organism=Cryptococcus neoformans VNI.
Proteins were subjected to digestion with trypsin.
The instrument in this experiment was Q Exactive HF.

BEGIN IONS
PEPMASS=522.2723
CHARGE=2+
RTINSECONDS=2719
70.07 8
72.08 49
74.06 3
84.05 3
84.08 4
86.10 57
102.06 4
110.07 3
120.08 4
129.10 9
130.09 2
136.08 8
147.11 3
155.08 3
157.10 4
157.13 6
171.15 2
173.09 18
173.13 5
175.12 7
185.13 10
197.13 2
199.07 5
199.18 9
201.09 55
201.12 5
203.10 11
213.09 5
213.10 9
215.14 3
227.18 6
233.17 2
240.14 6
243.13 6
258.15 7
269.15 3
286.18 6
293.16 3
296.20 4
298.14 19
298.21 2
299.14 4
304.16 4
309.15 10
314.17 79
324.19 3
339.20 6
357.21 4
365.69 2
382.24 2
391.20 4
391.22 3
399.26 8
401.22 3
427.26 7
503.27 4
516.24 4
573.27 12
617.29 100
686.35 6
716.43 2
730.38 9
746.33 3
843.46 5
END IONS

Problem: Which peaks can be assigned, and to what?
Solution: imm(P) at 70.07, imm(E-H2O) at 84.05, imm(L/I) at 86.10, imm(E) at 102.06, a2 at 173.09, y1 at 175.12, LL-CO internal at 199.18, b2 at 201.09, EL-CO internal at 215.14, LL internal at 227.18, EL internal at 243.13, a3 at 286.18, y2 at 304.16, y5²⁺ at 309.15, b3 at 314.17, y6²⁺ at 365.69, y3 at 391.20, a4 at 399.26, b4 at 427.26, y5 at 617.29, y6 at 730.38, y7 at 843.46

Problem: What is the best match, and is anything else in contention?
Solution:
1. AELLPESER (98%)

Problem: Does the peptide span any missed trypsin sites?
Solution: None were missed.

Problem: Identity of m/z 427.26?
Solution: m/z 427.26 = b4; the first 4 residues (AELL), charge 1+.

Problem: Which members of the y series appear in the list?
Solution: y1, y2, y3, y5, y6 and y7.

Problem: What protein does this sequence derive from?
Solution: DUF6987 domain-containing protein (CNAG_00848, J9VK61), residues 574 to 582.